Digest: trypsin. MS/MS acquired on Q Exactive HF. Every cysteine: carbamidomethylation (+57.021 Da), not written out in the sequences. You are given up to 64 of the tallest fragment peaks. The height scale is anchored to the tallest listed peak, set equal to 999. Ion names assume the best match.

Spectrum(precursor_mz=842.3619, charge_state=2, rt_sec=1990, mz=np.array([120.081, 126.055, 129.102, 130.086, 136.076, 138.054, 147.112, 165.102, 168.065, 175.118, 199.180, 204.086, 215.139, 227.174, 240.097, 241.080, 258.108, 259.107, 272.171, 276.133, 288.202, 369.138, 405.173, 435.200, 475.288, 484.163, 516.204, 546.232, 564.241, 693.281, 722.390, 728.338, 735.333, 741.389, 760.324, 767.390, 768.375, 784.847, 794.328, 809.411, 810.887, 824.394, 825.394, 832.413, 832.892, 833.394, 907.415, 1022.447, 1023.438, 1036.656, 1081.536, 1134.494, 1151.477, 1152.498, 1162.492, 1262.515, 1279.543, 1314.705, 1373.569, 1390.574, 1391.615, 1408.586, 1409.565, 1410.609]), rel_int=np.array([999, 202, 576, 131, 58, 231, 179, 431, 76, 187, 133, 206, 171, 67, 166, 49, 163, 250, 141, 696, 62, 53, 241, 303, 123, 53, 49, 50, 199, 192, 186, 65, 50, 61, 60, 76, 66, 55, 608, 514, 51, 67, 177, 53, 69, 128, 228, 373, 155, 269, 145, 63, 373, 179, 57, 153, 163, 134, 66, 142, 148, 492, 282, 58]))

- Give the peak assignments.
  y1 +K at 147.112; y3 +CQ at 435.200; y4 +E at 564.241; y5 +E at 693.281; y6 +T at 794.328; y7 +I at 907.415; y8 +D at 1022.447; y9 +E at 1151.477; y10 +Q at 1279.543; y11 +E at 1408.586; b2 +FQ at 276.133; b3 +E at 405.173; y1-H2O at 129.102; y1-NH3 at 130.086; y4-H2O at 546.232; y10-NH3 at 1262.515; y11-H2O at 1390.574; b2-NH3 at 259.107; b4-NH3 at 516.204; int(IT) at 215.139; int(QE-H2O) at 240.097; int(QE) at 258.108; F immonium at 120.081

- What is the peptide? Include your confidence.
  1. FQEQEDITEECQK | 99%